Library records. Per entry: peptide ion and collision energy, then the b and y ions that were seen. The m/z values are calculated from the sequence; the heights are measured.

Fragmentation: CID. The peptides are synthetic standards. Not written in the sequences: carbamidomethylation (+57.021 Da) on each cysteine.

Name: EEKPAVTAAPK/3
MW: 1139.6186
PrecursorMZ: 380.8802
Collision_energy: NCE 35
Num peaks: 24
158.10 1 y3++
242.62 1 b4++
244.15 1 y5++
244.17 1 y2
259.09 1 b2
278.14 1 b5++
293.68 1 y6++
377.73 1 y8++
378.20 1 b7++
386.24 57 y4
387.19 14 b3
413.72 2 b8++
441.77 1 y9++
449.24 1 b9++
487.29 100 y5
497.76 1 b10++
555.28 1 b5
586.36 3 y6
654.35 3 b6
657.39 1 y7
754.45 1 y8
755.39 1 b7
826.43 1 b8
897.47 1 b9

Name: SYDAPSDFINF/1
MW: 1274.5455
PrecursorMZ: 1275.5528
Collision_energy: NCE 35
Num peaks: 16
366.13 1 b3
393.21 1 y3
437.17 2 b4
534.22 3 b5
540.28 2 y4
621.25 2 b6
655.31 1 y5
736.28 9 b7
742.34 1 y6
839.39 100 y7
883.35 26 b8
910.43 29 y8
996.43 82 b9
1025.46 8 y9
1110.47 38 b10
1188.52 1 y10

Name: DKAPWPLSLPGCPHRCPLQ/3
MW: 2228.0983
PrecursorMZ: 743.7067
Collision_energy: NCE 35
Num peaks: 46
244.13 3 b2
260.16 2 y2
315.17 7 b3
337.18 1 y5++
348.18 1 b6++
357.21 2 y3
405.71 1 y6++
412.22 1 b4
448.24 1 b8++
454.23 3 y7++
517.24 2 y4
534.25 1 y8++
553.31 1 b10++
598.30 5 b5
611.28 7 y10++
661.83 3 b12++
667.83 5 y11++
673.35 5 y5
695.35 11 b6
710.36 4 b13++
711.34 7 y12++
778.89 2 b14++
808.44 5 b7
810.40 1 y6
816.41 40 y14++
856.94 3 b15++
895.47 2 b8
907.46 6 y7
909.45 4 y15++
936.95 9 b16++
957.98 100 y16++
985.48 7 b17++
993.50 32 y17++
1008.55 5 b9
1042.02 9 b18++
1057.54 1 y18++
1067.49 1 y8
1105.60 1 b10
1124.51 1 y9
1162.63 1 b11
1221.56 6 y10
1322.66 1 b12
1334.65 1 y11
1421.68 1 y12
1534.76 1 y13
1631.81 1 y14

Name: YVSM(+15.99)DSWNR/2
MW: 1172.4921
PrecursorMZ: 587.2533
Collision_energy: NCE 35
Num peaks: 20
175.12 1 y1
263.14 18 b2
281.64 1 y4++
289.16 4 y2
339.15 1 y5++
350.17 5 b3
412.67 1 y6++
456.19 31 y7++
475.24 4 y3
497.21 3 b4
505.72 3 y8++
562.27 9 y4
612.23 5 b5
677.30 12 y5
699.27 2 b6
824.34 7 y6
885.34 2 b7
911.37 100 y7
999.39 2 b8
1010.44 2 y8

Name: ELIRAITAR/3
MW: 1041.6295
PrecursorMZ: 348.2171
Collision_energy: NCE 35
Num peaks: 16
174.11 18 y3++
175.12 100 y1
230.65 4 y4++
243.13 2 b2
246.16 25 y2
266.17 1 y5++
292.18 1 b5++
344.22 5 y6++
347.20 6 y3
356.22 1 b3
399.25 1 b7++
400.76 15 y7++
457.30 1 y8++
460.29 9 y4
531.32 5 y5
583.36 1 b5

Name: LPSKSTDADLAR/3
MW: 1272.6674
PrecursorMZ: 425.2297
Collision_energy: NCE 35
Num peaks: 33
175.12 2 y1
180.12 1 y3++
211.14 4 b2
237.64 1 y4++
246.16 4 y2
257.16 1 b5++
273.16 1 y5++
298.18 1 b3
307.68 1 b6++
330.67 1 y6++
359.24 7 y3
365.19 5 b7++
381.19 1 y7++
400.71 4 b8++
426.27 1 b4
458.22 6 b9++
474.27 9 y4
488.76 2 y9++
513.30 1 b5
514.77 2 b10++
532.27 30 y10++
545.30 8 y5
550.29 1 b11++
580.80 100 y11++
614.35 1 b6
660.33 2 y6
729.38 1 b7
761.38 1 y7
800.41 1 b8
848.41 2 y8
915.44 1 b9
976.51 1 y9
1063.54 1 y10